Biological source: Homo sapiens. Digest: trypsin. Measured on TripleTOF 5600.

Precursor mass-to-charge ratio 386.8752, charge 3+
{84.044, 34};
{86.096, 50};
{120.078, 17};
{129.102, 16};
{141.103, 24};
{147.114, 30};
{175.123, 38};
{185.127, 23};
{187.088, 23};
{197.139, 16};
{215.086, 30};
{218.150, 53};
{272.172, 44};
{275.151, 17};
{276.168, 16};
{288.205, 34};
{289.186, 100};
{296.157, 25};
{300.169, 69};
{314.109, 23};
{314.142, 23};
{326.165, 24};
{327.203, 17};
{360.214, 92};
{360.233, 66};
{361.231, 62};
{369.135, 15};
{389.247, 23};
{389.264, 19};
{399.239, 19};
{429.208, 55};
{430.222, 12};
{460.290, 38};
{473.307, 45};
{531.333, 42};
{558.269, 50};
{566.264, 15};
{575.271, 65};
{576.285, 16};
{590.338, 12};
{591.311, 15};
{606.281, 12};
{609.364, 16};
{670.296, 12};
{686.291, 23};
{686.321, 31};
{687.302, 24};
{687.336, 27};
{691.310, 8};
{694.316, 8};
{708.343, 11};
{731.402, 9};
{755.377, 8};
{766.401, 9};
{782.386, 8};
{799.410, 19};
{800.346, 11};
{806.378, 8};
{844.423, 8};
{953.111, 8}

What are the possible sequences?
1. LWEEQLAAAK	almost certain

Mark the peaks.
147.114 y1, 218.150 y2, 289.186 y3, 473.307 y5, 430.222 y8 2+, 300.169 b2, 429.208 b3, 686.321 b5, 799.410 b6, 129.102 y1-H2O, 782.386 b6-NH3, 272.172 a2, 327.203 internal LAAA, 84.044 Imm-E-H2O, 86.096 Imm-L/I